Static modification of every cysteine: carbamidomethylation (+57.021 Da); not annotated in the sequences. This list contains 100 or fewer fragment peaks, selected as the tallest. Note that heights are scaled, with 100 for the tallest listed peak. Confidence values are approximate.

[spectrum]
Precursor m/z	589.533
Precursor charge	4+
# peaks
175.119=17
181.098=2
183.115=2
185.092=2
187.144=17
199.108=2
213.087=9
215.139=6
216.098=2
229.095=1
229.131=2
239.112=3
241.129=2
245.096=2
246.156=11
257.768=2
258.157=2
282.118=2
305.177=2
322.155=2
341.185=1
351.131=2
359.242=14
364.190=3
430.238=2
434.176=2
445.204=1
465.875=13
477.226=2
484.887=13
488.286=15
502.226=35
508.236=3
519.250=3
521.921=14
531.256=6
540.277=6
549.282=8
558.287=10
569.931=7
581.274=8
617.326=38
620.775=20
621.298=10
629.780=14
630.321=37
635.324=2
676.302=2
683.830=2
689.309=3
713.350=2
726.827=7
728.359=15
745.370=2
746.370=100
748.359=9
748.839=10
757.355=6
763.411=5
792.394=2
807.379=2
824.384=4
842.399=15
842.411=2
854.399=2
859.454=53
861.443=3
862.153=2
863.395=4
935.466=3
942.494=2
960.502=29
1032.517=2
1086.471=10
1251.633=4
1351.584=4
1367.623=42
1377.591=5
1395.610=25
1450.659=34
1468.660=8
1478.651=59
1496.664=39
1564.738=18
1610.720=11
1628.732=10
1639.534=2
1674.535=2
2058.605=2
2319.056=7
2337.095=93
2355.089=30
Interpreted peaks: 175.119 (y1 +R), 246.156 (y2 +A), 359.242 (y3 +L), 488.286 (y4 +E), 617.326 (y5 +E), 746.370 (y6 +E), 859.454 (y7 +I), 960.502 (y8 +T), 549.282 (y9 2+ +H), 635.324 (y11 2+ +AT), 757.355 (y13 2+ +ED), 1628.732 (y14 +D), 863.395 (y15 2+ +P), 258.157 (b2 +TR), 502.226 (b4 +ED), 630.321 (b5 +K), 364.190 (b6 2+ +P), 842.399 (b7 +D), 1086.471 (b9 +ED), 629.780 (b11 2+ +AT), 1395.610 (b12 +H), 465.875 (b12 3+), 1496.664 (b13 +T), 748.839 (b13 2+), 229.131 (y2-NH3), 728.359 (y6-H2O), 942.494 (y8-H2O), 540.277 (y9-H2O 2+), 1251.633 (y11-H2O), 683.830 (y12-H2O 2+), 748.359 (y13-H2O 2+), 1610.720 (y14-H2O), 854.399 (y15-H2O 2+), 241.129 (b2-NH3), 824.384 (b7-H2O), 477.226 (b8-H2O 2+), 620.775 (b11-H2O 2+), 1377.591 (b12-H2O), 689.309 (b12-H2O 2+), 1478.651 (b13-H2O), 1367.623 (a12), 1468.660 (a13), 185.092 (int(PD-CO)), 187.144 (int(TI-CO)), 213.087 (int(PD)), 215.139 (int(TI)), 239.112 (int(TH)), 341.185 (int(DKP))
Putative peptide: TREDKPDEDATHTIEEELAR
How sure: high
Modifications: none | Intensity explained: 70% | Measured neutral mass: 2354.103 Da | Order taken from the database: T1-R2, E3-D4, E8-D9, A10-T11

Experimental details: The biological material was derived from Verticillium dahliae JR2. Recorded for this sample: strain: JR2; material: mycelium; medium: simulated xylem medium; time: 2 days; extract: GFP pull-down eluate. The digestion used trypsin. What were the spectra measured on? Q Exactive HF. Fragment m/z values are singly charged equivalents where a charge could be assigned, and as recorded otherwise.